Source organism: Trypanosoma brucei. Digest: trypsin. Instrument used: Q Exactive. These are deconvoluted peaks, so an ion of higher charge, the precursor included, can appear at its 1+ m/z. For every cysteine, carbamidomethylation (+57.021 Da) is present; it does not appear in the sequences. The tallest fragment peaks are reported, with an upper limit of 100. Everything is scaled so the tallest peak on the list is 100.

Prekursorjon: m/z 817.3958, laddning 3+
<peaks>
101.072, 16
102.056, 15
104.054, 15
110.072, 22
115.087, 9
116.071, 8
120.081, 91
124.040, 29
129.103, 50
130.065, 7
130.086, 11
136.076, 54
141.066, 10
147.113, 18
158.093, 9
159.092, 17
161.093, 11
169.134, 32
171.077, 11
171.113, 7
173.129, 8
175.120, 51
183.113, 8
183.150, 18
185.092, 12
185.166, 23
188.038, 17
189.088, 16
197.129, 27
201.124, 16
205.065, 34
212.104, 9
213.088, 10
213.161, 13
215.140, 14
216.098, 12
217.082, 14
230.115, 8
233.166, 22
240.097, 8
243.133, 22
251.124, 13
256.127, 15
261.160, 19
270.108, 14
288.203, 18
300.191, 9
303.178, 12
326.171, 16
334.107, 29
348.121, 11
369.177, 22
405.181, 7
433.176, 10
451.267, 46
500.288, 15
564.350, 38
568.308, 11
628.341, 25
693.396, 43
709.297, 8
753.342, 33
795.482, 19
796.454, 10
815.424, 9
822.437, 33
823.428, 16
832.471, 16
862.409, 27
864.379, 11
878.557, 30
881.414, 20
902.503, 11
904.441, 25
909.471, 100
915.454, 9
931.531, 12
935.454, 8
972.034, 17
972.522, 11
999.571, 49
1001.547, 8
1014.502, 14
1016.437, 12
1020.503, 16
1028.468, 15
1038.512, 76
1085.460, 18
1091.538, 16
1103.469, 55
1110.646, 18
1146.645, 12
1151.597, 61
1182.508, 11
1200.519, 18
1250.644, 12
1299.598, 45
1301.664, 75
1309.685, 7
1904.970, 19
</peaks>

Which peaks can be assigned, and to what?
102.056 = E immonium, 120.081 = F immonium, 136.076 = Y immonium, 158.093 = y1-NH3, 175.120 = y1, 288.203 = y2, 451.267 = y3, 564.350 = y4, 693.396 = y5, 822.437 = y6, 909.471 = y7, 1016.437 = b8, 1020.503 = y8-H2O, 1038.512 = y8, 1085.460 = b9-H2O, 1103.469 = b9, 1151.597 = y9, 1182.508 = b10-H2O, 1200.519 = b10, 1299.598 = b11

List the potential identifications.
KFGFEEYDSPVLESEELYIR
Confidence: 99%

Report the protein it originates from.
histidine--tRNA ligase (Tb06.4M18.280, Q584V0), residues 80 to 99.

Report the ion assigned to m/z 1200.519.
The ion at m/z 1200.519 is b10, corresponding to the first 10 residues (KFGFEEYDSP), charge 1+.

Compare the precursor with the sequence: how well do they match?
Calculated m/z: 817.3969; error: -1.4 ppm.